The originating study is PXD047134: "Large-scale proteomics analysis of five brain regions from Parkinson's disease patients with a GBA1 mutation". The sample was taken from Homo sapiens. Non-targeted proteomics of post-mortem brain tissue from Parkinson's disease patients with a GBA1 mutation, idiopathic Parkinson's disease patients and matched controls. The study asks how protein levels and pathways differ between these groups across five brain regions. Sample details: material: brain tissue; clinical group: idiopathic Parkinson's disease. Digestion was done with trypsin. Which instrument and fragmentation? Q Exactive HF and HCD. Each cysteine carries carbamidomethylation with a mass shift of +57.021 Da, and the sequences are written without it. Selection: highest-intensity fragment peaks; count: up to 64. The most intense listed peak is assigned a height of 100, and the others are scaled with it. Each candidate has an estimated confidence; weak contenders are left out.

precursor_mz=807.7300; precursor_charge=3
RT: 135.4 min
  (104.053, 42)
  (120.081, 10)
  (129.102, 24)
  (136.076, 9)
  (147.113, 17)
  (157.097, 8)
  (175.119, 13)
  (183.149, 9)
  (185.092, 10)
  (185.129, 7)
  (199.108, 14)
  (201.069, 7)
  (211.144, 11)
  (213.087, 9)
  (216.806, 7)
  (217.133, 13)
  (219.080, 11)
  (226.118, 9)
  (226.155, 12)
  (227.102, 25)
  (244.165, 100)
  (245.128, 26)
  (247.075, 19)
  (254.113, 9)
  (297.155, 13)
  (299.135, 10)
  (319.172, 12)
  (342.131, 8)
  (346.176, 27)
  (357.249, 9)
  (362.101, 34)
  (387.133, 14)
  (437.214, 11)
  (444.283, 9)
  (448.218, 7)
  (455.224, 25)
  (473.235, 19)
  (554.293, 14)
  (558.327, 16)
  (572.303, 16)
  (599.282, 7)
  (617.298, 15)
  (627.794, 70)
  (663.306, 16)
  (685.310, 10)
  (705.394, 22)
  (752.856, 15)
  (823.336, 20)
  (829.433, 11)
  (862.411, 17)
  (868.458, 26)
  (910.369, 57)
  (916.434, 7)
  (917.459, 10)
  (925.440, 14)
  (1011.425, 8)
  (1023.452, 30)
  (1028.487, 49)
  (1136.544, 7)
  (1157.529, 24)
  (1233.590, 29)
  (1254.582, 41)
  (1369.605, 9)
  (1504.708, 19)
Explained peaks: y1 175.119 | y3 319.172 | y4 448.218 | y6 663.306 | y7 823.336 | y8 910.369 | y9 1023.452 | y10 1136.544 | y11 1233.590 | y11^2 617.298 | y14 1504.708 | y14^2 752.856 | y17^2 925.440 | b2 157.097 | b6 473.235 | b7 572.303 | y17-H2O^2 916.434 | b3-H2O 226.118 | b4-H2O 297.155 | b6-H2O 455.224 | b7-H2O 554.293 | a2 129.102 | PFT internal 346.176 | immonium F 120.081
Proposed peptides: {"GVSASAVPFTPSSPLLSCSQEGSR": "99%"}
Modifications: only the fixed ones
Calculated monoisotopic mass: 2420.1642 Da
Matched intensity: 36%
Bonds covered: 13 of 23
From protein: ARF GTPase-activating protein GIT1 (GIT1, Q9Y2X7)
Location: 559-582
Species: Homo sapiens
Precursor neutral mass: 2420.168 Da
Order not shown by the fragments: G1-V2, S3-A6, P8-T10, P11-S13, S19-Q20, G22-S23
Looks chimeric with: MDDPECYFNSLPK (2+, m/z 808.34): y1 147.113 | y2 244.165 | b2 247.075 | y3 357.249 | b3 362.101 | y4 444.283 | y5 558.327 | y6 705.394 | y7 868.458 | y8 1028.487 | y9 1157.529 | y10 1254.582 | y11 1369.605